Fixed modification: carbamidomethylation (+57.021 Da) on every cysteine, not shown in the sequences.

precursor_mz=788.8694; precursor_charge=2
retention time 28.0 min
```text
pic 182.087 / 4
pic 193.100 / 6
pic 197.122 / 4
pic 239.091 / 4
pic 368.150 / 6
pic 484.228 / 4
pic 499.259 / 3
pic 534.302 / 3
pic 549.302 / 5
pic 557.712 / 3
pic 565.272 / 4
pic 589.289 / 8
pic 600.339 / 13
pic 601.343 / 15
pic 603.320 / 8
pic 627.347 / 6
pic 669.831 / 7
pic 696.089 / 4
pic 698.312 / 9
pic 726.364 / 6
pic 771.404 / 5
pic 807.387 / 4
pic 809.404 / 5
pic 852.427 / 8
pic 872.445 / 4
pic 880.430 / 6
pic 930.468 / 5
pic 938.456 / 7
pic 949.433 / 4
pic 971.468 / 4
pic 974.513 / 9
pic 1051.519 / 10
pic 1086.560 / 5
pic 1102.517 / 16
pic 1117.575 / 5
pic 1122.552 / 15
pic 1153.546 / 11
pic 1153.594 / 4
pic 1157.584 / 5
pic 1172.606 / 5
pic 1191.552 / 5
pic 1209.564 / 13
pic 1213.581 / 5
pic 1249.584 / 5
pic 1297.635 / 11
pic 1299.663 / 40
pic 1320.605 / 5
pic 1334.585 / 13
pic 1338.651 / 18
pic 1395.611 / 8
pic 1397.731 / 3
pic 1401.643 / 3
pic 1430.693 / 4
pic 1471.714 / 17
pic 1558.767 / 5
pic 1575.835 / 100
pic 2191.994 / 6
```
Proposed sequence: LEGAAFHPDIASEGY (0.90)
Modified residues: none
Elemental formula: C71H101N17O24
Mass error: +2.4 ppm
Bond coverage: 9 of 14
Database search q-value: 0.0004
Observed mass: 1575.724 Da
Order not shown by the fragments: L1-E2, G3-F6, P8-D9
Labelled peaks:
- y1, 182.087
- y3, 368.150
- b6, 589.289
- b13^2, 669.831
- b14^2, 698.312
- b7, 726.364
- b9, 938.456
- b10, 1051.519
- b11, 1122.552
- b12-H2O, 1191.552
- b12, 1209.564
- b13-H2O, 1320.605
- y13, 1334.585
- b13, 1338.651
- b14, 1395.611

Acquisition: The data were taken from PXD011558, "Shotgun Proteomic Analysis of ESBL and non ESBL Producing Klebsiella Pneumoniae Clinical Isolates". The sample was taken from Klebsiella pneumoniae subsp. pneumoniae KP5-1. The digesting enzyme was trypsin. Instrument of acquisition: TripleTOF 5600.